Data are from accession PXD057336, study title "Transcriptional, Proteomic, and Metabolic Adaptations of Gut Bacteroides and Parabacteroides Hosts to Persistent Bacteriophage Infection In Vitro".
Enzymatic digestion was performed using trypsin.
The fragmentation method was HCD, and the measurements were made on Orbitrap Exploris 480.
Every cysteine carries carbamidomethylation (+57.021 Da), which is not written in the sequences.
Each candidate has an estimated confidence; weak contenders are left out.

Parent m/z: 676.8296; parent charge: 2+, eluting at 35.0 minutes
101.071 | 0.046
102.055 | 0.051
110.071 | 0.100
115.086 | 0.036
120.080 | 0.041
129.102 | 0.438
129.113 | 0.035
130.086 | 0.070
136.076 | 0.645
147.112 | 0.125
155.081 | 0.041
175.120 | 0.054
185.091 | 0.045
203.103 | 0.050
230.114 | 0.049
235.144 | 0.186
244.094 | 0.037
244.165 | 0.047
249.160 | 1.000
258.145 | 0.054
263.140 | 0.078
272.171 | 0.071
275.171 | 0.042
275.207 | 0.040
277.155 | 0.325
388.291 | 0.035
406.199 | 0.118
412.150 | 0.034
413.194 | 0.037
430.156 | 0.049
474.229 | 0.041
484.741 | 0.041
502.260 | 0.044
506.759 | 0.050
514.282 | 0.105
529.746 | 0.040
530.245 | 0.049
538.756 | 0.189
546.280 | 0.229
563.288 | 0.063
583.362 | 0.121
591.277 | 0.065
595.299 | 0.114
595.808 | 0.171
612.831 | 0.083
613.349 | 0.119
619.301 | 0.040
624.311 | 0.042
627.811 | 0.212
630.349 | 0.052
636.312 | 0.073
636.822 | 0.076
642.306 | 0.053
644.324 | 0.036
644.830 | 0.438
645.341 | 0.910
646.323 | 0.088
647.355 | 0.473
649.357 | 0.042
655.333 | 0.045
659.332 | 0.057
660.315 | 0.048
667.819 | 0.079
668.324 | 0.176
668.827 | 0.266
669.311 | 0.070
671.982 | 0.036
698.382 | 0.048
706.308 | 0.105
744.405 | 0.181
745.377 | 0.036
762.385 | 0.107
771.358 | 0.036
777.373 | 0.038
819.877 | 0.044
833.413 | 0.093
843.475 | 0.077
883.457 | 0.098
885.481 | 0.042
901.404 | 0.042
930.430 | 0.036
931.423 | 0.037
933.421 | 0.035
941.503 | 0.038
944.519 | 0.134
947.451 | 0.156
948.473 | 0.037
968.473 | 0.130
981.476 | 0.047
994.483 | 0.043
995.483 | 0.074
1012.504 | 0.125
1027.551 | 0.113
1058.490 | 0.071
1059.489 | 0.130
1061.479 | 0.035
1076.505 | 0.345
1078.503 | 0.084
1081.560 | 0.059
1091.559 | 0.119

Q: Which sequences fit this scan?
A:
#1 YIENADPM[Oxidation]KQK (very strong, 99%)

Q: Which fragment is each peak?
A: 249.160 = a2 | 136.076 = immonium Y | 647.355 = y5 | 644.830 = precursor-CH4SO 2+ | 129.102 = y1-H2O | 1076.505 = y9 | 277.155 = b2 | 668.827 = precursor-NH3 2+ isotope | 538.756 = y9 2+ | 668.324 = precursor-NH3 2+ | 947.451 = y8 | 1059.489 = y9-NH3 | 147.112 = y1 | 1012.504 = y9-CH4SO | 406.199 = b3 | 595.299 = y10 2+ | 762.385 = y6 | 706.308 = b6 | 833.413 = y7 | 1078.503 = b9 | 667.819 = precursor-H2O 2+ | 1058.490 = y9-H2O | 130.086 = y1-NH3 | 591.277 = b5 | 258.145 = y2-NH3 | 102.055 = immonium E | 506.759 = y9-CH4SO 2+ | 530.245 = y9-NH3 2+ | 430.156 = internal ENAD | 698.382 = y6-CH4SO | 101.071 = immonium Q | 275.171 = y2 | 474.229 = y8 2+ | 529.746 = y9-H2O 2+ | 244.094 = internal EN | 930.430 = y8-NH3 | 1061.479 = b9-NH3

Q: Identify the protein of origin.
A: Peptide chain release factor 3 (prfC, Q8A6Z6, Bacteroides thetaiotaomicron), residues 403 to 413; number of other genes with the same peptide: 2.

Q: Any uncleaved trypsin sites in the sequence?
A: The sequence shows 1: after K9.

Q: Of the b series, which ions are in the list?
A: b2, b3, b5, b6 and b9.

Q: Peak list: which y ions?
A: y1, y2, y5, y6, y7, y8, y9 and y10.